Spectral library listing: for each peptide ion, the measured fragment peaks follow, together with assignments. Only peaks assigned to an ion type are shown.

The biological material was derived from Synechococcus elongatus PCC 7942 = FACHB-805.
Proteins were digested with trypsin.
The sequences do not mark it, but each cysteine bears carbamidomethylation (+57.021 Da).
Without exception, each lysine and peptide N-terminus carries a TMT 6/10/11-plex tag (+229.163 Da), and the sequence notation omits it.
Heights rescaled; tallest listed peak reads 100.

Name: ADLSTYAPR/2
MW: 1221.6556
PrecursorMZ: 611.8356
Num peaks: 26
112.087 14 immonium R-NH3
136.076 71 immonium Y
158.092 18 y1-NH3
175.119 38 y1
230.170 100 tag ion
255.145 90 y2-NH3
272.171 29 y2
273.213 17 a1
301.207 21 b1
326.182 16 y3-NH3
343.209 12 y3
416.234 68 b2
529.318 20 b3
598.341 13 b4-H2O
602.829 12 precursor-H2O²⁺
616.350 28 b4
689.402 11 a5
694.352 15 y6
699.388 33 b5-H2O
717.398 68 b5
807.436 74 y7
852.467 20 a6
862.450 13 b6-H2O
880.462 39 b6
922.463 18 y8
951.498 29 b7
Match confidence: secure

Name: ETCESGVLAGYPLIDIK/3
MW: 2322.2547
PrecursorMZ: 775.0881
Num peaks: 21
136.076 85 immonium Y
183.149 40 internal PL-CO
185.129 11 internal LA
211.144 35 internal PL
230.171 100 tag ion
242.150 11 internal LAG
376.276 57 y1
439.256 15 internal PLID
489.360 60 y2
604.387 44 y3
717.471 34 y4
749.334 16 b4
830.555 11 y5
836.368 11 b5
893.388 81 b6
927.608 58 y6
964.461 18 a7
992.456 67 b7
1105.540 15 b8
1176.575 12 b9
1233.599 20 b10
Match confidence: secure

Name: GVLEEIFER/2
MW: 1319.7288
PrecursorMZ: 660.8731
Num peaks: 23
112.087 10 immonium R-NH3
120.081 61 immonium F
158.093 17 y1-NH3
175.119 100 y1
230.170 85 tag ion
249.124 7 internal FE-CO
277.119 9 internal FE
287.135 9 y2-NH3
287.192 20 b1
358.265 18 a2
372.177 7 internal LEE
386.260 20 b2
434.203 13 y3-NH3
451.230 7 y3
499.345 21 b3
564.315 19 y4
628.387 37 b4
693.357 17 y5
729.435 17 a5
757.430 83 b5
870.513 30 b6
935.484 15 y7
1017.584 9 b7
Match confidence: secure

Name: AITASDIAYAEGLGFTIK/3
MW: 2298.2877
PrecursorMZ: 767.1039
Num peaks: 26
120.081 20 immonium F
136.076 70 immonium Y
201.087 10 internal AE
207.113 10 internal AY-CO
230.170 36 tag ion
235.108 12 internal AY
258.109 8 internal AEG
301.207 6 b1
306.145 5 internal AYA
376.276 55 y1
414.292 10 b2
489.360 28 y2
515.339 9 b3
586.377 9 b4
590.408 33 y3
673.409 6 b5
737.476 19 y4
788.435 100 b6
794.497 48 y5
901.519 29 b7
907.583 5 y6
964.603 12 y7
972.557 74 b8
1093.645 5 y8
1135.620 10 b9
1206.657 4 b10
Match confidence: secure

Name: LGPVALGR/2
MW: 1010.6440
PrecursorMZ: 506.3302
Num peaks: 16
112.087 5 immonium R-NH3
158.093 13 y1-NH3
175.119 32 y1
215.114 12 y2-NH3
230.170 100 tag ion
315.259 11 a1
328.198 5 y3-NH3
343.254 12 b1
400.275 16 b2
568.401 11 a4
596.397 20 b4
612.383 7 y6
639.439 6 a5
667.433 29 b5
669.404 25 y7
780.518 6 b6
Match confidence: secure